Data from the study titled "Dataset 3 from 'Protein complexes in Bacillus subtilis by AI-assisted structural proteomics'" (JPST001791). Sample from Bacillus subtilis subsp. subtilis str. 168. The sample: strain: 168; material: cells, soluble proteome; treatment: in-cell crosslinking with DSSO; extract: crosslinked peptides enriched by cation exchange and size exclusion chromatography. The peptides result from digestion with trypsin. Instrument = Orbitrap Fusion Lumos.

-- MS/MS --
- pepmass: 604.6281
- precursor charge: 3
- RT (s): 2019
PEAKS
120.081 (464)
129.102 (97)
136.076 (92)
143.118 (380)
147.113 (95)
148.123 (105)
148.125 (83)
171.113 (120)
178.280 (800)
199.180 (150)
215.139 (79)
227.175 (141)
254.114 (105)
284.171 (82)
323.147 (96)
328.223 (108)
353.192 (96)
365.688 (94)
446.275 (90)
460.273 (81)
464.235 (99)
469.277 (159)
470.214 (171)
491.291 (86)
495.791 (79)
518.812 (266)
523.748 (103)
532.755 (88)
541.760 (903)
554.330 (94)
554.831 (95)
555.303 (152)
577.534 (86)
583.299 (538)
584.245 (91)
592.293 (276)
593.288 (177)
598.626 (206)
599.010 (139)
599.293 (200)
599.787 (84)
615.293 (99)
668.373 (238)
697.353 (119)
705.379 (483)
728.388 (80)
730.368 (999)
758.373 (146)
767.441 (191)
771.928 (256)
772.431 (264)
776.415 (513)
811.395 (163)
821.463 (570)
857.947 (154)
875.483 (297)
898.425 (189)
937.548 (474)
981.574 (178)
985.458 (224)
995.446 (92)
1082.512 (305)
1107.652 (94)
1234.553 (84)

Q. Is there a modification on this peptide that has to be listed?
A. None.

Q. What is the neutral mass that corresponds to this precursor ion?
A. 1810.862 Da = 3 × (m/z − 1.00728).

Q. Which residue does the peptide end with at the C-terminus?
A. K, lysine.

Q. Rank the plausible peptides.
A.
  HNAFLFPSSNSTNTFK (99%)

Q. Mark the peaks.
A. 730.37 b(6); 541.76 y(10) 2+; 583.30 b(5); 120.08 immonium F; 1082.51 y(10); 985.46 y(9); 598.63 precursor-H2O 3+; 898.43 y(8); 593.29 y(5)-NH3; 470.21 b(4); 811.40 y(7); 555.30 a(5); 697.35 y(6); 615.29 y(11) 2+; 129.10 y(1)-H2O; 323.15 b(3); 147.11 y(1); 365.69 b(6) 2+; 532.76 y(10)-H2O 2+

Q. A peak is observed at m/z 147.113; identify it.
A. That peak, m/z 147.113, is y(1): the last residue (K), charge 1+.